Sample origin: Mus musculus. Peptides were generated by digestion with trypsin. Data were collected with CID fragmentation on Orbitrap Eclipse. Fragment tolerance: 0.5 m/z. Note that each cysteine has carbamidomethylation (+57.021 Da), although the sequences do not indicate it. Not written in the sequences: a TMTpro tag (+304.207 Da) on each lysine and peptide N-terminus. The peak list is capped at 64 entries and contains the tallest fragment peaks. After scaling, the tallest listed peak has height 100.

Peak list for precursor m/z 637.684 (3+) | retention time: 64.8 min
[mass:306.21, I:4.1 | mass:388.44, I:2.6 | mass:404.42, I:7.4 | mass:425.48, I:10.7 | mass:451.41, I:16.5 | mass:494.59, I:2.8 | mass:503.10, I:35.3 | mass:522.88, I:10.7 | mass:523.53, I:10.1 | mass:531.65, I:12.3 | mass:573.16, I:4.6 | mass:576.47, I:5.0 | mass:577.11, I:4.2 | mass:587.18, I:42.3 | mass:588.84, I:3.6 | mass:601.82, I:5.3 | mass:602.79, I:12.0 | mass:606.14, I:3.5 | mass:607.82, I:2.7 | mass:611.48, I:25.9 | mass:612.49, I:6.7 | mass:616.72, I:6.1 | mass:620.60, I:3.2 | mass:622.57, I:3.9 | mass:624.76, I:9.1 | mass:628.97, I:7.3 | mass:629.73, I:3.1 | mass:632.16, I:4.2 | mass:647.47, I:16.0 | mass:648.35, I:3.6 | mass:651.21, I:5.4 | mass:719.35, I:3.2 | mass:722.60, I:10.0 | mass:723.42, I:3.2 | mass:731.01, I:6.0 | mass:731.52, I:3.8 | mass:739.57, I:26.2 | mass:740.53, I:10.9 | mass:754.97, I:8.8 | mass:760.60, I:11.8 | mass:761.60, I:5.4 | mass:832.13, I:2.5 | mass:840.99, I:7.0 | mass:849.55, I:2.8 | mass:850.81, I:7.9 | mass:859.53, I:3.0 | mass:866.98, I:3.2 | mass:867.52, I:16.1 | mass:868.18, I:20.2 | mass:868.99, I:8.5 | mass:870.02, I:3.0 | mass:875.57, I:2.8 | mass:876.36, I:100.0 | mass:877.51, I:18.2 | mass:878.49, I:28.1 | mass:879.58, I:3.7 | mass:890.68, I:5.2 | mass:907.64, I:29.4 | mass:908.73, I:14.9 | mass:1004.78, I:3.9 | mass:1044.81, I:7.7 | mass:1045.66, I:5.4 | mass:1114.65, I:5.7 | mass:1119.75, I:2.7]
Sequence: VAGDIFHQQCK
How sure: near certain
Intensity explained: 45%
Source protein: Glucose-6-phosphate 1-dehydrogenase X (G6pdx, Q00612)
Residues: 376-386
Peptide ends: one end was not made by the enzyme
Peak annotations: 404.42 = b1, 451.41 = y1, 503.10 = y5++, 522.88 = b7++, 576.47 = y6++, 587.18 = b8++, 611.48 = y2, 612.49 = y2 isotope, 647.47 = b4, 648.35 = b4 isotope, 731.01 = b10++, 739.57 = y3, 740.53 = y3 isotope, 760.60 = b5, 761.60 = b5 isotope, 849.55 = y4-H2O, 867.52 = y4, 907.64 = b6, 908.73 = b6 isotope, 1044.81 = b7, 1045.66 = b7 isotope